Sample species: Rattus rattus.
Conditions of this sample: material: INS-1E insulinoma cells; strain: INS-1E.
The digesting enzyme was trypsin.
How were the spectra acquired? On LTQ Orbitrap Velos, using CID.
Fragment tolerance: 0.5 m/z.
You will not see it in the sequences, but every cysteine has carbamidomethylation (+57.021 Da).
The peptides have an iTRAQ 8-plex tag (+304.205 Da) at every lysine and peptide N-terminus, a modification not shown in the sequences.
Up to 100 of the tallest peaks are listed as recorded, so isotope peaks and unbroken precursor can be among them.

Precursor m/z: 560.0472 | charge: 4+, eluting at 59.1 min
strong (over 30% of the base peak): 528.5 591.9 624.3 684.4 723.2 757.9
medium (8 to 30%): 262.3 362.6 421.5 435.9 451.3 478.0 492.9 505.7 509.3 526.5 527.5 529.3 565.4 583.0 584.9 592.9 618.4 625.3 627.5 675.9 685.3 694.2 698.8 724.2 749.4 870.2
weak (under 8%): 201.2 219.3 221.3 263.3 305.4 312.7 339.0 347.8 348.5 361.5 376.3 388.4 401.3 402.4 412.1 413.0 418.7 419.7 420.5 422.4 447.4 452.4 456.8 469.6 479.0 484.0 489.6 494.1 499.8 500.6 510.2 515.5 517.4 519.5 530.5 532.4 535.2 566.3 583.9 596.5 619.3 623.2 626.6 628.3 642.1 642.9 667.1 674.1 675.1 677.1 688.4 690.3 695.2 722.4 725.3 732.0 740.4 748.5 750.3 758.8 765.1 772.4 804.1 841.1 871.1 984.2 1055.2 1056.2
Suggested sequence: GFDVFNALDLM[+15.9949]ENK (confidence 0.99)
Elemental formula: C86[13C]14H157N23[15N]2O30S
Calculated mass: 2236.1659 Da
Mass error: -2.8 ppm
Matched intensity: 63%
Bond coverage: 12 of 13
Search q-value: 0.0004
Order not fixed by the main ion series: G1-F2
Identified fragments: 528.5 is b7++, 591.9 is y7++, 684.4 is y9++, 723.2 is b4, 757.9 is y10++, 624.3 is b3, 627.5 is y8++, 451.3 is y1, 694.2 is y3, 421.5 is y4++, 478.0 is y5++, 492.9 is b6++, 724.2 is b4 M+1, 618.4 is y8-H2O++, 565.4 is y2, 625.3 is b3 M+1, 583.0 is y7-H2O++, 584.9 is b8++, 698.8 is b10++, 509.3 is b2, 452.4 is y1 M+1, 695.2 is y3 M+1, 510.2 is b2 M+1, 566.3 is y2 M+1